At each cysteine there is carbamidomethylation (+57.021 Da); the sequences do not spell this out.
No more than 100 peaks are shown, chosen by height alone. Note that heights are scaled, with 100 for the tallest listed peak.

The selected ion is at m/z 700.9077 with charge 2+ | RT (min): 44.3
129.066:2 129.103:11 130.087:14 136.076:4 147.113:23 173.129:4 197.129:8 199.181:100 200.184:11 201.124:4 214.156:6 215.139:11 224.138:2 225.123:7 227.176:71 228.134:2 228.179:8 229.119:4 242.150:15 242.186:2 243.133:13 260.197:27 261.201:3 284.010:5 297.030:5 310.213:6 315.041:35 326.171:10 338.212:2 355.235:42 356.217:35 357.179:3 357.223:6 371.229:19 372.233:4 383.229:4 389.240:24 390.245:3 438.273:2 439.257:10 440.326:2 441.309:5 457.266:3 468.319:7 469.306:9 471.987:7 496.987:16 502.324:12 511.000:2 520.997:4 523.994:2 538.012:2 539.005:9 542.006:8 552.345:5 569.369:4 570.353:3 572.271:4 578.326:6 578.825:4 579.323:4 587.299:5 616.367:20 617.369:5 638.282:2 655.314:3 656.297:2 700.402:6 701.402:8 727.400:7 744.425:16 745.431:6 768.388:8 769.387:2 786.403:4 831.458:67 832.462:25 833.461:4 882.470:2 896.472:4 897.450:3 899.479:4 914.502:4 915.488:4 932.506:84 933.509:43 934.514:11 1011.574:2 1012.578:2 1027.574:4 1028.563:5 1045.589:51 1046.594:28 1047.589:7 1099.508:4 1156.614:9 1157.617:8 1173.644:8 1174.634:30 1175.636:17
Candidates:
1) LLQLTSQNIEIK as its M+1 isotope (tentative, 50%)
2) LLQ(deam)LTSQNIEIK (tentative, 40%)
The extra dalton could be deamidation or an isotope peak.
Interpreted peaks (best match):
| m/z | ion |
|---|---|
| 147.113 | y1 |
| 260.197 | y2 |
| 389.240 | y3 |
| 502.324 | y4 |
| 616.367 | y5 |
| 744.425 | y6 |
| 831.458 | y7 |
| 932.506 | y8 |
| 1045.589 | y9 |
| 1173.644 | y10 |
| 227.176 | b2 |
| 355.235 | b3 |
| 468.319 | b4 |
| 569.369 | b5 |
| 129.103 | y1-H2O |
| 130.087 | y1-NH3 |
| 242.186 | y2-H2O |
| 371.229 | y3-H2O |
| 727.400 | y6-NH3 |
| 914.502 | y8-H2O |
| 1027.574 | y9-H2O |
| 1028.563 | y9-NH3 |
| 1156.614 | y10-NH3 |
| 578.326 | y10-H2O^2+ |
| 552.345 | b5-NH3 |
| 199.181 | a2 |
| 440.326 | a4 |
| 197.129 | internal-LT-H2O |
| 214.156 | internal-LQ-CO |
| 215.139 | internal-LT |
| 225.123 | internal-IE-H2O |
| 228.134 | internal-NI |
| 242.150 | internal-LQ |
| 243.133 | internal-IE |
| 356.217 | internal-IEI |
| 357.179 | internal-NIE |
| 200.184 | a2 isotope |
| 228.179 | b2 isotope |
| 261.201 | y2 isotope |
| 357.223 | internal-IEI isotope |
| 372.233 | y3-H2O isotope |
| 390.245 | y3 isotope |
| 578.825 | y10-H2O^2+ isotope |
| 579.323 | y10-H2O^2+ 2nd isotope |
| 617.369 | y5 isotope |
| 745.431 | y6 isotope |
| 832.462 | y7 isotope |
| 833.461 | y7 2nd isotope |
| 933.509 | y8 isotope |
| 934.514 | y8 2nd isotope |
| 1046.594 | y9 isotope |
| 1047.589 | y9 2nd isotope |
| 1157.617 | y10-NH3 isotope |

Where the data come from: Biological source: Homo sapiens. The digestion used trypsin. Fragmentation was done with HCD.